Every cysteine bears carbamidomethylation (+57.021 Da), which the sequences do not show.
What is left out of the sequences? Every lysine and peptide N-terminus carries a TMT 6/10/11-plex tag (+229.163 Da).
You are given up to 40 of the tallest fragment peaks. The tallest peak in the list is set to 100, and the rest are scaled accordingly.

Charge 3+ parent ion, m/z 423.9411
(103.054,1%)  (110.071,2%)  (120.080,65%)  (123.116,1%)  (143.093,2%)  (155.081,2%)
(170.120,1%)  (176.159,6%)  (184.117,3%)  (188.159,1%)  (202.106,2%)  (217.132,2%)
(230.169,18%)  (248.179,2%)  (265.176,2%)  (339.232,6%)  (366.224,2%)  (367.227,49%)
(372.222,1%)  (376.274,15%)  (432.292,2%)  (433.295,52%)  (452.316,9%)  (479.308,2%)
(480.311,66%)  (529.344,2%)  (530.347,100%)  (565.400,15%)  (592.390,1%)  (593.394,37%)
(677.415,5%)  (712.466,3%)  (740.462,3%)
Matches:
#1 HLLFPGK (0.99)
Modified residues: only the fixed ones
Formula: C56[13C]8H102N12[15N]2O12
Intensity explained: 93%
Cleavages seen: 6 of 6
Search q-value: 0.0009
Stretches of unproven order: none
Annotated peaks: imm. H = 110.071, imm. F = 120.080, int. PG = 155.081, b(1)²⁺ = 184.117, cleaved tag = 230.169, a(1) = 339.232, b(1) = 367.227, y(1) = 376.274, y(2) = 433.295, a(2) = 452.316, b(2) = 480.311, y(3) = 530.347, a(3) = 565.400, b(3) = 593.394, y(4) = 677.415, a(4) = 712.466, b(4) = 740.462

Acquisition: This one is from Nematostella vectensis. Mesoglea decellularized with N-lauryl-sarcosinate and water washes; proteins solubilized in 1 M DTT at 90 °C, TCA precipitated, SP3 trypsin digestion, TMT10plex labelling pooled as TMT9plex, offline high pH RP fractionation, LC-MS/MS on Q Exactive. The protease used was trypsin. The spectra were recorded on Q Exactive.